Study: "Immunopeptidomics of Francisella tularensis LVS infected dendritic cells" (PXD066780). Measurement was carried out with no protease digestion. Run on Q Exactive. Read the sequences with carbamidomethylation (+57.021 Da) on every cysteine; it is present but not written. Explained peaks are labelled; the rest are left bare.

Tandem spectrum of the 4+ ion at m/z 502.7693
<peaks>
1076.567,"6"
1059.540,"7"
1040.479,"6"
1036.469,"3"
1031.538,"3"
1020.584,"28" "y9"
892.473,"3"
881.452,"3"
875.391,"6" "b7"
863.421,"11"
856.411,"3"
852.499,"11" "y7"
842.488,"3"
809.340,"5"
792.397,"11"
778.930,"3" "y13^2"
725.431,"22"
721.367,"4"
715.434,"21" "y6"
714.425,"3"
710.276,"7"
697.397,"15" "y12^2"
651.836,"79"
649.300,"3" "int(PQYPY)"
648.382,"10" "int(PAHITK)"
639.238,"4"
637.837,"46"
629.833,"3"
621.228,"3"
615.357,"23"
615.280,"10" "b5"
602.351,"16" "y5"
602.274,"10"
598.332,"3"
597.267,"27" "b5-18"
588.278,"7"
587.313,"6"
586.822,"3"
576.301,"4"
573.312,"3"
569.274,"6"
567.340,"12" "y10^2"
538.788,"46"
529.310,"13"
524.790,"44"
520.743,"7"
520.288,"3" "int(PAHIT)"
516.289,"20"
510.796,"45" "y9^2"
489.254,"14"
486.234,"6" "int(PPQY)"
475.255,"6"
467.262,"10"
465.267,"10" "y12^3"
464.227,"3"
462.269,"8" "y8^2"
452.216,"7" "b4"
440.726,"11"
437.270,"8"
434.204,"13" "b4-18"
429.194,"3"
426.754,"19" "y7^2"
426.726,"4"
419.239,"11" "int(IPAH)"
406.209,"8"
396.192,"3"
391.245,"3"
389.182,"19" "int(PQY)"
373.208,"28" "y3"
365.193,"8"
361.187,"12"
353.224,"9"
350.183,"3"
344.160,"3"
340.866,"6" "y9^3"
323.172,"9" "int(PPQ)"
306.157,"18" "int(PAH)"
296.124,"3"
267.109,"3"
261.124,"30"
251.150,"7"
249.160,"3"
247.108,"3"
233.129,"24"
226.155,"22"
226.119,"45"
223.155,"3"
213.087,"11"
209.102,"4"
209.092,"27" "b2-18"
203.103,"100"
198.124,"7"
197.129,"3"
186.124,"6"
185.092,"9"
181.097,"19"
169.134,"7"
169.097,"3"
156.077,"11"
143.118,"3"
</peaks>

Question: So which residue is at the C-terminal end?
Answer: Glutamate (E).

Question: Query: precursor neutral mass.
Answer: It comes to 2007.048 Da, via (m/z − 1.00728) × 4.

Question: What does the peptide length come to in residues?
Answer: Number of residues: 17.

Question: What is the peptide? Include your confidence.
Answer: EPPQYPYIPAHITKPKE - confident

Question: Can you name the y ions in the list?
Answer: y3, y5, y6, y7, y8, y9, y10, y12 and y13.

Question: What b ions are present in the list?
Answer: b4, b5 and b7.